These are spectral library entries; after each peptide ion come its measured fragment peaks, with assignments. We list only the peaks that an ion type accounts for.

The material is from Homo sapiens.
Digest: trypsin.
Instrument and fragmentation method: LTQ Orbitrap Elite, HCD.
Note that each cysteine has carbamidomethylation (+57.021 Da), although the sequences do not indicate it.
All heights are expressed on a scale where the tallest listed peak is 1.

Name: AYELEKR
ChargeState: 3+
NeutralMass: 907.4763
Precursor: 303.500
mz	RA	Annotation
102.0553	0.07	imm E
112.0877	0.02	imm R-NH3
136.0759	1.00	imm Y
175.1192	0.23	y1
207.1131	0.16	a2
207.6266	0.03	y3-H2O^2
215.1392	0.06	internal-EL-CO
225.1236	0.02	internal-EL-H2O
235.1081	0.01	b2
243.1346	0.01	internal-EL
265.1185	0.30	internal-YE-CO
273.1738	0.06	y4^2
286.1880	0.03	y2-NH3
293.1138	0.15	internal-YE
328.6905	0.34	y5-H2O^2
337.6958	0.06	y5^2
410.7139	0.02	y6-NH3^2
414.2459	0.03	y3-H2O
419.2268	0.12	y6^2
432.2567	0.17	y3
545.3412	0.38	y4
656.3744	0.02	y5-H2O
674.3829	0.19	y5
Estimated probability: 0.99

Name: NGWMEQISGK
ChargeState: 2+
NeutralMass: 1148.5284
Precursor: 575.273
mz	RA	Annotation
104.0533	0.09	imm M
129.1025	0.64	y1-H2O
130.0864	0.07	y1-NH3
144.0768	0.12	a2
147.1129	0.13	y1
159.0919	1.00	imm W
172.0716	0.21	b2
204.1344	0.15	y2
244.1082	0.09	internal-GW
258.1086	0.10	internal-EQ
261.0899	0.07	internal-ME
291.1665	0.45	y3
341.1238	0.17	b3-NH3
358.1512	0.48	b3
389.1485	0.23	internal-MEQ
404.2503	0.20	y4
481.2226	0.09	y8-NH3^2
515.2838	0.08	y5-NH3
532.3109	0.15	y5
643.3414	0.10	y6-H2O
661.3535	0.38	y6
792.3901	0.85	y7
978.4684	0.09	y8
Estimated probability: 0.99

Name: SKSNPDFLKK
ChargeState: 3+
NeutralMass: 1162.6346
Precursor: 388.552
mz	RA	Annotation
120.0811	0.37	imm F
129.1024	1.00	y1-H2O
130.0866	0.16	y1-NH3
147.1128	0.38	y1
216.1344	0.08	b2
268.1830	0.06	y4^2
275.2080	0.17	y2
374.2248	0.09	y6^2
535.3600	0.13	y4
747.4396	0.09	y6
Estimated probability: 0.99

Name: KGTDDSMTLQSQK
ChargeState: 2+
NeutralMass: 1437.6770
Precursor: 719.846
mz	RA	Annotation
101.0715	0.22	imm Q
129.1026	1.00	y1-H2O
130.0867	0.18	y1-NH3
147.1130	0.33	y1
186.1243	0.14	b2
216.0979	0.14	internal-QS
257.1616	0.11	y2-H2O
258.1451	0.22	y2-NH3
275.1727	0.12	y2
362.2041	0.50	y3
402.1982	0.18	b4
473.2364	0.16	y4-NH3
490.2607	0.18	y4
517.2211	0.15	b5
603.3484	0.12	y5
704.3948	0.16	y6
710.8368	0.37	parent-H2O^2
711.3334	0.44	parent-NH3^2
735.3010	0.11	b7
836.3390	0.21	b8
922.4705	0.23	y8
949.4314	0.23	b9
1037.4930	0.16	y9
1077.4883	0.16	b10
1253.5680	0.11	y11
1310.5881	0.27	y12
Estimated probability: 0.99

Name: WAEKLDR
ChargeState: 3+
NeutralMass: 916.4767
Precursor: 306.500
mz	RA	Annotation
102.0554	0.22	imm E
112.0871	0.07	imm R-NH3
159.0917	1.00	imm W
173.0923	0.42	internal-AE-CO
175.1190	0.78	y1
201.0869	0.14	internal-AE
257.6524	0.24	y4-NH3^2
266.1664	0.23	y4^2
273.1187	0.08	y2-NH3
290.1461	0.61	y2
300.8250	0.18	parent-NH3^3
321.6817	0.46	y5-H2O^2
330.6871	0.08	y5^2
366.2061	0.42	y6^2
403.2297	0.98	y3
531.3248	0.64	y4
660.3665	0.10	y5
Estimated probability: 0.99